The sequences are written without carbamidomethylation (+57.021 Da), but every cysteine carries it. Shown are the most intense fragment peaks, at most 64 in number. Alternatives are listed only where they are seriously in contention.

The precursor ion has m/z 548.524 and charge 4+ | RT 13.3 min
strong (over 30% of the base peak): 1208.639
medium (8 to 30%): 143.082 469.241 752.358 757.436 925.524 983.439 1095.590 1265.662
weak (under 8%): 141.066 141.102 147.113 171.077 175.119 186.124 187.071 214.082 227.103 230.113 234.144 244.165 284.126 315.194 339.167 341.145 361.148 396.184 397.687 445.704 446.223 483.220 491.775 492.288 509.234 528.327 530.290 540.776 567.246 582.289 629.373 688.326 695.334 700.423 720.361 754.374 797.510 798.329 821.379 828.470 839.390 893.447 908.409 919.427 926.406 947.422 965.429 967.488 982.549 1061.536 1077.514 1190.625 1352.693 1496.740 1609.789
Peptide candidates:
* KGP(+15.99)P(+15.99)GP(+15.99)P(+15.99)GSSGP(+15.99)P(+15.99)GPAGATGRAPK - 0.75
Neutral mass: 2190.067 Da
Ion assignments:
1208.64 → y13
469.24 → b5
925.52 → y10
1265.66 → y14
1095.59 → y12
983.44 → b11
757.44 → y8
752.36 → b8
143.08 → internal GP(+15.99)-CO
171.08 → internal GP(+15.99)
839.39 → b9
582.29 → b6
491.78 → y11^2
1352.69 → y15
629.37 → y6
908.41 → b10-H2O
1190.63 → y13-H2O
965.43 → b11-H2O
821.38 → b9-H2O
828.47 → y9
1609.79 → y18
284.13 → internal GP(+15.99)P(+15.99)
1496.74 → y17
688.33 → y23^3
528.33 → y5
483.22 → b11-H2O^2
244.17 → y2
982.55 → y11
695.33 → b7
147.11 → y1
509.23 → internal P(+15.99)P(+15.99)GPAG
339.17 → b7-H2O^2
315.19 → y6^2
227.10 → internal P(+15.99)P(+15.99)
341.15 → internal GP(+15.99)P(+15.99)G
720.36 → y16^2
230.11 → internal GAT
234.14 → y7^3
186.12 → b2

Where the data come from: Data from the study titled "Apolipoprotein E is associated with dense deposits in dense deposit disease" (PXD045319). Sample origin: Homo sapiens. Sample conditions: material: laser-microdissected glomeruli (FFPE kidney biopsy); clinical group: C3 glomerulonephritis. Enzyme used for proteolysis: trypsin.